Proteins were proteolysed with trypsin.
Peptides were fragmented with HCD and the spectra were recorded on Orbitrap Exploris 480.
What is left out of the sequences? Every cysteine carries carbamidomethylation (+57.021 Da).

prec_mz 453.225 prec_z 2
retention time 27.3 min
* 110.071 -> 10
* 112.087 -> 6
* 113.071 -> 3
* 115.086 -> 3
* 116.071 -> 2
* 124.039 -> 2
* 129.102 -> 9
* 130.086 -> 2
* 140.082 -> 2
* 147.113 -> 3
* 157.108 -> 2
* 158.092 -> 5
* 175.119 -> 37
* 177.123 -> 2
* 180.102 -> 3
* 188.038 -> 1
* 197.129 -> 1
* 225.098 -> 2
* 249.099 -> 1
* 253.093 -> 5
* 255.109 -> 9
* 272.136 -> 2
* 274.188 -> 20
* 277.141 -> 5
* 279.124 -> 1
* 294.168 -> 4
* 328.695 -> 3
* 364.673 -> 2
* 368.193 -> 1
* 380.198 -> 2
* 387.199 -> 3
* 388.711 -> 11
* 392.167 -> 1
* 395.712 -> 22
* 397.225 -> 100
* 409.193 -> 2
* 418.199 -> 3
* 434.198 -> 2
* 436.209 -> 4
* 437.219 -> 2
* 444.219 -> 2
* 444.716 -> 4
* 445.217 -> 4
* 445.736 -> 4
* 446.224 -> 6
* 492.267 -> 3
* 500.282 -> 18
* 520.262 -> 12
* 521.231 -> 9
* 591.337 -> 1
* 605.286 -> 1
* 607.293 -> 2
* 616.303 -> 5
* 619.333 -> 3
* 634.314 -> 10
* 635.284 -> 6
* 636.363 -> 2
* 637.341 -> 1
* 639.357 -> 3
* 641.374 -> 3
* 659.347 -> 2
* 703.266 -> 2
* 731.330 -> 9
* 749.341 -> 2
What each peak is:
y1 +R	175.119
y4 +GSD	434.198
y5 +S	521.231
y6 +L	634.314
y7²⁺ +R	395.712
b2 +DR	272.136
b6	616.303
b7 +D	731.330
y1-H2O	157.108
y1-NH3	158.092
y7-NH3²⁺	387.199
b2-NH3	255.109
b3-NH3	368.193
precursor-H2O²⁺	444.219
precursor-NH3²⁺	444.716
imm. R-NH3	112.087
precursor-NH3²⁺+i	445.217
Likeliest peptide: DRLSGSDR
Conf.: almost certain
Mods: none | Elemental formula: C34H60N14O15 | Theoretical neutral mass: 904.4363 Da | Bonds covered: 6 of 7 | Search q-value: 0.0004 | Order not fixed by the main ion series: G5-S6